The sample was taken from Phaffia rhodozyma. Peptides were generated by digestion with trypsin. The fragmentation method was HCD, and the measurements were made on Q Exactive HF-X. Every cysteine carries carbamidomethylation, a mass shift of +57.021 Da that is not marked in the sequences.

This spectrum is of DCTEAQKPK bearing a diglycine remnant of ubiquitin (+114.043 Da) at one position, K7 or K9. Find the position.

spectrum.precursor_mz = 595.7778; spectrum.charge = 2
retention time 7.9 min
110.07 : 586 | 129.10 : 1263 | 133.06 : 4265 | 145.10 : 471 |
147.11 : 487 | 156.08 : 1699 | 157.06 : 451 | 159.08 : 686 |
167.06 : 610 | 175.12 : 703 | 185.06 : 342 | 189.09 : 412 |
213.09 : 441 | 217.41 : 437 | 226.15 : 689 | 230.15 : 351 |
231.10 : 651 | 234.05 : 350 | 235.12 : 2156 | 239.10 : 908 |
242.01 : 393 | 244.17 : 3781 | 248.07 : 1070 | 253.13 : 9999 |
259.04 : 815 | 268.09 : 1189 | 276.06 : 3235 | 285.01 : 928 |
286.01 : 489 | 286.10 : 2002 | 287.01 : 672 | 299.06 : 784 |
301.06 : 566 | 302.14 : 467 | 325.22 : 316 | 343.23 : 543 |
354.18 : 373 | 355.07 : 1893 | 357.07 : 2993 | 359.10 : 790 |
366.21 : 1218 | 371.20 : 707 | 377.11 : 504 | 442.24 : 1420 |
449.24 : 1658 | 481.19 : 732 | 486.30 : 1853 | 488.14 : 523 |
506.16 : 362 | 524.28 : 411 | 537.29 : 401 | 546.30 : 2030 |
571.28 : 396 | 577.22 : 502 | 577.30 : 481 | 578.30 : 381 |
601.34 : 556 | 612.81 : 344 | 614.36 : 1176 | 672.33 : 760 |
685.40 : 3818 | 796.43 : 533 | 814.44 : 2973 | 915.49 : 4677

The peptide is DCTEAQK[+114.0429]PK, with the modification on K7. It is K7, and not K9, that fits y1+ at 147.11 and y2+ at 244.17.

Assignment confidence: 0.99
Peak assignments: y1-H2O+ at 129.10 | y1+ at 147.11 | y2-H2O+ at 226.15 | y2+ at 244.17 | a2+ at 248.07 | b2+ at 276.06 | internal TEA at 302.14 | b3-H2O+ at 359.10 | b3+ at 377.11 | internal AQK[+114.0429] at 442.24 | y7-H2O++ at 449.24 | y3+ at 486.30 | b4-H2O+ at 488.14 | b4+ at 506.16 | internal EAQK[+114.0429] at 571.28 | y4+ at 614.36 | y5+ at 685.40 | y6-H2O+ at 796.43 | y6+ at 814.44 | y7+ at 915.49